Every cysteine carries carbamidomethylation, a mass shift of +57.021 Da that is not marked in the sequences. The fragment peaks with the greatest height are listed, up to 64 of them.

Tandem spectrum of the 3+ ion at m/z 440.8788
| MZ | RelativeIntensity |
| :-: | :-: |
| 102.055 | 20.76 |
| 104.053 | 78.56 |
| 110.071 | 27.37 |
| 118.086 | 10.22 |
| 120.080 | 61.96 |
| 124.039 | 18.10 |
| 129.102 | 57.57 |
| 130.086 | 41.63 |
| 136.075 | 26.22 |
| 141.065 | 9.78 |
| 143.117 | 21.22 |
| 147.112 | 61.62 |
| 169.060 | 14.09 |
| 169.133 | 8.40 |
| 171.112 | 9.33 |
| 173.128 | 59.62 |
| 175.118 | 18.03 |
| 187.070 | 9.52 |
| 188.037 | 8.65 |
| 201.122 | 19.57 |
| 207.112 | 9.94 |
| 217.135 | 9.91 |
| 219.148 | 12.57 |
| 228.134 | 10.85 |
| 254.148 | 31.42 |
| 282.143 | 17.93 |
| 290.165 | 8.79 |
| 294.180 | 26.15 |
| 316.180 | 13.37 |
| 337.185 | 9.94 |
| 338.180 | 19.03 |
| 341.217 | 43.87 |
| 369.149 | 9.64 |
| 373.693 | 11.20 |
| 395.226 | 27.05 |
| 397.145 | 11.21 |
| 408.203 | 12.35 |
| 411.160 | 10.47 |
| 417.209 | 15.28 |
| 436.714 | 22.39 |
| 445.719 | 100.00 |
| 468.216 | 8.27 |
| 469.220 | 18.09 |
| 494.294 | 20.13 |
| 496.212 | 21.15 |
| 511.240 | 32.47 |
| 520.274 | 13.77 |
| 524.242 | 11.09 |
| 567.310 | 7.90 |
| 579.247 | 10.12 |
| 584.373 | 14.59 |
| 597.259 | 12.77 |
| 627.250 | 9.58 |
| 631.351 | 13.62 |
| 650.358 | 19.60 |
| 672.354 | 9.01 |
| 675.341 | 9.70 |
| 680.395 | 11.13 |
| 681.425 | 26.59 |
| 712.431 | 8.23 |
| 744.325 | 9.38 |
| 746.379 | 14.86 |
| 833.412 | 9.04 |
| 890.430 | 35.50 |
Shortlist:
* EGIMGSDHVTFK, probability 0.99
Modifications: none | Monoisotopic mass: 1319.6180 Da | Explained intensity: 65% | Cleavages seen: 10 of 11 | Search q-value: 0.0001 | Protein match: Aldose 1-epimerase (LOC116296960, A0A6P8I8F7) | Location: 119-130 | Neutral mass: 1319.615 Da | Specificity: one end was not made by the enzyme
Peak assignments: y(8)^2 = 445.719, imm. M = 104.053, imm. F = 120.080, y(1) = 147.112, int VT-CO = 173.128, y(1)-H2O = 129.102, y(1)-NH3 = 130.086, y(8) = 890.430, y(9)^2 = 511.240, imm. H = 110.071, y(3) = 395.226, y(2) = 294.180, y(8)-H2O^2 = 436.714, int GI-CO = 143.117, a(1) = 102.055, y(4) = 494.294, int VT = 201.122, int HVT = 338.180, b(3)-H2O = 282.143, y(7)^2 = 417.209, y(6) = 746.379, b(2)-H2O = 169.060, y(5) = 631.351, y(5)^2 = 316.180, y(7)-H2O^2 = 408.203, int GSDH = 397.145, y(6)^2 = 373.693, b(2) = 187.070, int GI = 171.112, y(7) = 833.412

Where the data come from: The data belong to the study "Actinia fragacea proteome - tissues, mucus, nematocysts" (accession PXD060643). Species: Actinia fragacea. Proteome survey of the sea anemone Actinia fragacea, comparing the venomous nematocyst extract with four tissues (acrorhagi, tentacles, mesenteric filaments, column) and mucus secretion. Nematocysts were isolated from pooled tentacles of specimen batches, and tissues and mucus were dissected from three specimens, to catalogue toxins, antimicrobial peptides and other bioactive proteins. Experimental condition: extract: SDT buffer protein extract, trypsin digest. Cleaved with trypsin. Acquisition details: instrument Q Exactive HF, fragmentation HCD.